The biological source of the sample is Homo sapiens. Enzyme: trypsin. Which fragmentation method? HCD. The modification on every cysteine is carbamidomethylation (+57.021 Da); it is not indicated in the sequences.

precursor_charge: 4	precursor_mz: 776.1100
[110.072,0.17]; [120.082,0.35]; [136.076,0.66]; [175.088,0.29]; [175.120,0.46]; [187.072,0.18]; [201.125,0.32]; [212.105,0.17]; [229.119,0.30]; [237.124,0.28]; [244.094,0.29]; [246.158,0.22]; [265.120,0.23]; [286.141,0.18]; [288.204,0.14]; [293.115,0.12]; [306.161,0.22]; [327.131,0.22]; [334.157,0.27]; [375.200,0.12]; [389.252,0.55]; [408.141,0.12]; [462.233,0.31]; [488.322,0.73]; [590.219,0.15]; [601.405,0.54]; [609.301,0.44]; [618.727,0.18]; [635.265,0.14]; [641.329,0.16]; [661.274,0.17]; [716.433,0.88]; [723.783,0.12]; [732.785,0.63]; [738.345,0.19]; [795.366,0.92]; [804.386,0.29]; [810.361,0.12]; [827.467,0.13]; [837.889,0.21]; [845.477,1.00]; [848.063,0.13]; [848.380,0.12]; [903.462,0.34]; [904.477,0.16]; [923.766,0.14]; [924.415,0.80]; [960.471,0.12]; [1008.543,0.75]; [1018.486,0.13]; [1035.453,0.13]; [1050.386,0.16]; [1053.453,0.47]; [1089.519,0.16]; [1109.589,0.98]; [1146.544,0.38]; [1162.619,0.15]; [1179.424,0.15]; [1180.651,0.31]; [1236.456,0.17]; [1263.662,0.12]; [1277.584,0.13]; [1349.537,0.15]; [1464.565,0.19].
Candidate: AGM[Oxidation]EEDHTYEGLDIDQTATYEDIVTLR
How sure: 99%
PTMs: oxidation on M3; Monoisotopic mass: 3100.3819 Da; Error: +9.3 ppm; Matched intensity: 58%; Bonds covered: 14 of 26; Taxon: Homo sapiens; Order not shown by the fragments: A1-Y9, I14-A18
Assigned peaks:
mz,ion
845.477,y7+
1109.589,y9+
716.433,y6+
1008.543,y8+
488.322,y4+
136.076,Imm-Y
732.785,b13++
389.252,y3+
601.405,y5+
175.120,y1+
201.125,internal VT
229.119,internal LD
244.094,internal DQ
237.124,internal TY-CO
265.120,internal TY
1464.565,b13+
187.072,internal EG
286.141,internal GLD
618.727,b11++
212.105,b3-CH4SO+
1236.456,b11+
110.072,Imm-H
1050.386,b9+
1162.619,y10-H2O+
590.219,b10++
1179.424,b10+
1349.537,b12+
288.204,y2+
827.467,y7-H2O+
408.141,internal YED
1263.662,y11-H2O+
723.783,b13-H2O++
293.115,internal YE